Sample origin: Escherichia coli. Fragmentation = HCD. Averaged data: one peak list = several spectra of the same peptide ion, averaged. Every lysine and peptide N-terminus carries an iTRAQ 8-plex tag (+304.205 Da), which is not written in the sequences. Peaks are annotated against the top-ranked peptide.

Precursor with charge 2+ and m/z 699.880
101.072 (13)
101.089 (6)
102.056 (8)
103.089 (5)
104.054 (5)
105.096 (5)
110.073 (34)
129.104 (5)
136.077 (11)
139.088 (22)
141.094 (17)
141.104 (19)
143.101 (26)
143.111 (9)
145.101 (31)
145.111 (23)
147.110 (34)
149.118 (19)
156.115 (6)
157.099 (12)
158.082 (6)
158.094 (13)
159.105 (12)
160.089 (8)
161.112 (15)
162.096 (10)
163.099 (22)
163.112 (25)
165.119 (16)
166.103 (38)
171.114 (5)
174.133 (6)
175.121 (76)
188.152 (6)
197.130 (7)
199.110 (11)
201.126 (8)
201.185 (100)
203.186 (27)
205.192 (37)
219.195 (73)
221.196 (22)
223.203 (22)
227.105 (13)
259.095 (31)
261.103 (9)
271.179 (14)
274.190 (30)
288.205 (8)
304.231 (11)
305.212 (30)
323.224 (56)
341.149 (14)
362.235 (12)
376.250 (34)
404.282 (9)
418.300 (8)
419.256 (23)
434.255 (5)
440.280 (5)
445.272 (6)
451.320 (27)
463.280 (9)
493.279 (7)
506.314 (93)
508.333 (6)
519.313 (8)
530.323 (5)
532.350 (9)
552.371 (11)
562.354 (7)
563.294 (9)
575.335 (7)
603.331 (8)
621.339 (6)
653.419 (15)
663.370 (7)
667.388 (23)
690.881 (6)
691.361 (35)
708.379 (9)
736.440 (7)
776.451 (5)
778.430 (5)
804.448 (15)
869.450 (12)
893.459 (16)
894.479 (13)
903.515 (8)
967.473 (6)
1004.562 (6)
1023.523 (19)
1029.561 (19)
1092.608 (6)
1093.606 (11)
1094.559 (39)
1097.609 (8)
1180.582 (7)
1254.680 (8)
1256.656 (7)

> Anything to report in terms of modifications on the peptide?
Yes: deamidation on N6.

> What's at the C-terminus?
It is arginine (R).

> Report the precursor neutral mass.
1397.745 Da [(m/z − 1.00728) × 2].

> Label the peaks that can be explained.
{"y1 +R": 175.121, "y2 +L": 288.205, "y4 +FA": 506.314, "y5 +N[+0.9840]": 621.339, "y6 +S": 708.379, "y9 +SVE": 1023.523, "b1 +A": 376.250, "b2 +S": 463.280, "b3 +V": 562.354, "b5 +ES": 778.430, "b6 +N[+0.9840]": 893.459, "y1-NH3": 158.094, "y2-NH3": 271.179, "b2-H2O": 445.272, "precursor-H2O++": 690.881, "immonium E": 102.056, "tag ion": 305.212}

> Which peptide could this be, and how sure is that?
ASVESN[+0.9840]FALR
Confidence in the match: confident

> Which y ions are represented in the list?
y1, y2, y4, y5, y6 and y9.

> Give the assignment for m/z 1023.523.
m/z 1023.523 is due to y9, that is, the last 9 residues (SVESNFALR), charge 1+.

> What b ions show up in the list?
b1, b2, b3, b5 and b6.

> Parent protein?
NADH-quinone oxidoreductase subunit G (nuoG, P33602), residues 320 to 329.